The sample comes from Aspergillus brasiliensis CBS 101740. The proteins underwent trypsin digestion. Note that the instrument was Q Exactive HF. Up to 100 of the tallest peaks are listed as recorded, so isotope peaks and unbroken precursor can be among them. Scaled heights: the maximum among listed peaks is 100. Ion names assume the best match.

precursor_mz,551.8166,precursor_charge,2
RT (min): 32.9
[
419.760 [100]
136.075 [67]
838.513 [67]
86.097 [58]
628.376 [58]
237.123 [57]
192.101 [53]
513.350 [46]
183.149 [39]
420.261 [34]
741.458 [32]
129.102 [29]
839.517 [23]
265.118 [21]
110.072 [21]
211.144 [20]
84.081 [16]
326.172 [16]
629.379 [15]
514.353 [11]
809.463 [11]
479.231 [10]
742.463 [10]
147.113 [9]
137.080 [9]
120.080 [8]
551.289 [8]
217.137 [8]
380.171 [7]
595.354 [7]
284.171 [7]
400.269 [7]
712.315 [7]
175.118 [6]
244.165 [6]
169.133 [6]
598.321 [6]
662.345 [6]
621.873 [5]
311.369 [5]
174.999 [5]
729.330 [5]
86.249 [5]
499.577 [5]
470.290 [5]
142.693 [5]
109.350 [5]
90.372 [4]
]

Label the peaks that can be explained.
- K-NH3 immonium, 84.081
- L/I immonium, 86.097
- y1-H2O, 129.102
- Y immonium, 136.075
- Y immonium isotope, 137.080
- y1, 147.113
- int(PL-CO), 183.149
- int(PL), 211.144
- a2, 237.123
- y2, 244.165
- b2, 265.118
- int(PLD), 326.172
- y3, 400.269
- y7++, 419.760
- y7++ isotope, 420.261
- y4, 513.350
- y4 isotope, 514.353
- int(PLDLR), 595.354
- y5, 628.376
- y5 isotope, 629.379
- y6, 741.458
- y6 isotope, 742.463
- y7, 838.513
- y7 isotope, 839.517

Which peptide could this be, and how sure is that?
YTPLDLRPK [0.99]

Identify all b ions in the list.
b2.

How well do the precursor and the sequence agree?
Referenced to the computed m/z of 551.8164, the error is +0.4 ppm.

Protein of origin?
60S ribosomal protein L35 (ASPBRDRAFT_29073, A0A1L9UQG0), residues 99 to 107.

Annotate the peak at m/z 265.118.
m/z 265.118 corresponds to b2, i.e. the first 2 residues (YT), charge 1+.